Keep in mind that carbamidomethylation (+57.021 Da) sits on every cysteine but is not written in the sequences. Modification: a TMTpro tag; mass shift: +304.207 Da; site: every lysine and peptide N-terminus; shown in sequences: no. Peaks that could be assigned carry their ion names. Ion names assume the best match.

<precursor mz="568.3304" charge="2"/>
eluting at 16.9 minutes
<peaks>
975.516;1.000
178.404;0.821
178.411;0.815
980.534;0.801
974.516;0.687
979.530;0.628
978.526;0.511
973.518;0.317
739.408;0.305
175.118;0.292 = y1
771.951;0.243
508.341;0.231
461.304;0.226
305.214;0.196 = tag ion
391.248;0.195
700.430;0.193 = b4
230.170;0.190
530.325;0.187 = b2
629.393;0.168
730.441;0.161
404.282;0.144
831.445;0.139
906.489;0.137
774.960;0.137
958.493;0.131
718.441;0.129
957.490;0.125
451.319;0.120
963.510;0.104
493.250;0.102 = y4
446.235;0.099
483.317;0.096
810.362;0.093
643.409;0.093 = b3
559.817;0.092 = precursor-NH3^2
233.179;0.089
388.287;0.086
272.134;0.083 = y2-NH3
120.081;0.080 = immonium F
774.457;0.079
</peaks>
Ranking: {"PQLGFNR": "more likely than not, 70%"}
Precursor neutral mass: 1134.646 Da

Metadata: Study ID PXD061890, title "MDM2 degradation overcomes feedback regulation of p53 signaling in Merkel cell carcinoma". Species sampled: Homo sapiens. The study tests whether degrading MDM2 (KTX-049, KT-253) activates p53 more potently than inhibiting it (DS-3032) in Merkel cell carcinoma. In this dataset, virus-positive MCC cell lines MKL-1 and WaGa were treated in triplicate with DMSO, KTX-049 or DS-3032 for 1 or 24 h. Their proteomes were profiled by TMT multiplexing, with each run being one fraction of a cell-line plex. The protein sample was treated with trypsin for digestion. Fragmentation by HCD; spectra measured on Orbitrap Fusion Lumos.